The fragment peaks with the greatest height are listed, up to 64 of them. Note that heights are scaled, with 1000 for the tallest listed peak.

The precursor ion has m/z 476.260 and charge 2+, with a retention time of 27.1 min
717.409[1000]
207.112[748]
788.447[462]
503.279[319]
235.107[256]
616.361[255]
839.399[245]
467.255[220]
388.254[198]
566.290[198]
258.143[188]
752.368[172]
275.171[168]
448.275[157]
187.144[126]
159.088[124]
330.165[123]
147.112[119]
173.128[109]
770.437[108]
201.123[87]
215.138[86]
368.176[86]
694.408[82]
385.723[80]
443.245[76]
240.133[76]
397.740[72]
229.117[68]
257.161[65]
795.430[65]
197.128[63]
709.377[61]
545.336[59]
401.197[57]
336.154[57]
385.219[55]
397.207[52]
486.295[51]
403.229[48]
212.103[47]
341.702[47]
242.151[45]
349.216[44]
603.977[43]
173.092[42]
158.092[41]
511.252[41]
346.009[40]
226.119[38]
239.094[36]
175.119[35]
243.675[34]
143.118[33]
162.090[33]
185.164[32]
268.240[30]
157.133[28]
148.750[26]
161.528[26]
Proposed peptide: YATIDLQK - 0.99
Mods: none
Matched intensity: 67%
Backbone bonds with an ion: 7 of 7
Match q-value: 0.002
Measured neutral mass: 950.505 Da
Cleavage: one end was not made by the enzyme
Order not shown by the fragments: none
Identified fragments: 147.112 y1, 173.092 internal-AT, 187.144 internal-TI-CO, 197.128 internal-TI-H2O, 201.123 internal-ID-CO, 207.112 a2, 215.138 internal-TI, 229.117 internal-ID, 235.107 b2, 242.151 internal-LQ, 257.161 y2-H2O, 258.143 y2-NH3, 275.171 y2, 330.165 internal-TID, 336.154 b3, 385.723 y7-H2O^2, 388.254 y3, 443.245 internal-TIDL, 467.255 prec-H2O^2, 503.279 y4, 616.361 y5, 717.409 y6, 770.437 y7-H2O, 788.447 y7

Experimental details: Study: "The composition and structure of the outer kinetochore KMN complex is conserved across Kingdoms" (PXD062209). The sample was taken from Arabidopsis thaliana. Conditions of this sample: material: cell suspension culture; extract: GSrhino affinity purification, on-bead digest. The protease used was trypsin. Instrument: Q Exactive.